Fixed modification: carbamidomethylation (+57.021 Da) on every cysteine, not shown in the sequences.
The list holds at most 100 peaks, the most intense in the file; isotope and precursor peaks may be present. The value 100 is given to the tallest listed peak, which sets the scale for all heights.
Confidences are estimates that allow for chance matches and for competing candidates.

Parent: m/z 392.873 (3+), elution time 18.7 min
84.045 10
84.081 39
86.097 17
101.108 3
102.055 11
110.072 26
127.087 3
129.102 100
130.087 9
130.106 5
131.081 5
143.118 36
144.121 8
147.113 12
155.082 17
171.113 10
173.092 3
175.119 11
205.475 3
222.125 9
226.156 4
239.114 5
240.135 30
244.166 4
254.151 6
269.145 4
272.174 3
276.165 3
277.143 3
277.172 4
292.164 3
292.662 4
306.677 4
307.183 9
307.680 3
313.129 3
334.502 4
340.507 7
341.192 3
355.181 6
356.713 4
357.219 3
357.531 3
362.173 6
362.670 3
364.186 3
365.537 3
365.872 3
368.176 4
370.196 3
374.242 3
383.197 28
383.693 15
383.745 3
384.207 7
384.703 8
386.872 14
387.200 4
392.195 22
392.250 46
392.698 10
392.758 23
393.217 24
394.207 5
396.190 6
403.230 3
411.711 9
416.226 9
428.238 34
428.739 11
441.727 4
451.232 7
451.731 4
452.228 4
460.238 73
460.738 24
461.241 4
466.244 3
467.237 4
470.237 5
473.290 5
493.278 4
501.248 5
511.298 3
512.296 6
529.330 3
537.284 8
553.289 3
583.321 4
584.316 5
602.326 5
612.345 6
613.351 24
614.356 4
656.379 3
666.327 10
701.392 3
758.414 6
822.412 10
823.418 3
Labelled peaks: 147.113 y1 +K | 537.284 y4 +SM[+15.9949]R | 269.145 y4(2+) | 666.327 y5 +E | 383.197 y6(2+) +V | 822.412 y7 +G | 411.711 y7(2+) | 460.238 y8(2+) +P | 364.186 b7(2+) | 129.102 y1-18 | 130.087 y1-17 | 602.326 y5-64 | 701.392 y6-64 | 758.414 y7-64 | 428.238 y8-64(2+) | 451.232 y8-18(2+) | 240.135 b2-18 | 493.278 b5-18 | 355.181 b7-18(2+) | 102.055 a1 | 386.872 p-18(3+) | 387.200 p-17(3+) | 254.151 int(PGV) | 84.045 imm. E-18 | 84.081 imm. K-17 | 101.108 imm. K | 130.106 y1-18 M+1 | 428.739 y8-64(2+) M+1 | 451.731 y8-18(2+) M+1 | 460.738 y8(2+) M+1 | 461.241 y8(2+) M+2 | 823.418 y7 M+1
Ranked matches:
  EKPGVESM[+15.9949]RK (confidence 99%)
Molecular formula: C48H85N15O17S | Intensity explained: 49% | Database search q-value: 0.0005 | Source protein: Nck-associated protein 1 (NCKAP1, Q9Y2A7) | Residues the ladder does not order: E1-K2, M8-R9

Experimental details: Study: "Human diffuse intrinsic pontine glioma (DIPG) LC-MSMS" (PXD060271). The sample comes from Homo sapiens. Proteolysis was carried out with trypsin. For these measurements the instrument was Q Exactive HF and fragmentation was done by HCD.